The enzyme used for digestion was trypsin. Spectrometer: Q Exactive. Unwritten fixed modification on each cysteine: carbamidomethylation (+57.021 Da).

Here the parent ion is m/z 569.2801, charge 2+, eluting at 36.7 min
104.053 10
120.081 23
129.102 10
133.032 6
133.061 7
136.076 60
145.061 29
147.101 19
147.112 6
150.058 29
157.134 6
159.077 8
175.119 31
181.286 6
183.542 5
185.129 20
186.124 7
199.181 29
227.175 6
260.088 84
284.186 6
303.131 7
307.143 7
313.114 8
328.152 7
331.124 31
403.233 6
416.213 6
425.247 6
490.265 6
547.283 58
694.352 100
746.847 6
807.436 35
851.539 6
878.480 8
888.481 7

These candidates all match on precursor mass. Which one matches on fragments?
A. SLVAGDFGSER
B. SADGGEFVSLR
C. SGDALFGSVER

Answer: C (SGDALFGSVER). Count the b and y ions that match: 1 for A, 4 for B and 10 for C.

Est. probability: 99%
Assignments: 175.119 y1 | 403.233 y3 | 490.265 y4 | 547.283 y5 | 694.352 y6 | 807.436 y7 | 878.480 y8 | 145.061 b2 | 260.088 b3 | 331.124 b4 | 313.114 b4-H2O | 303.131 a4 | 157.134 int AL-CO | 185.129 int AL | 120.081 imm F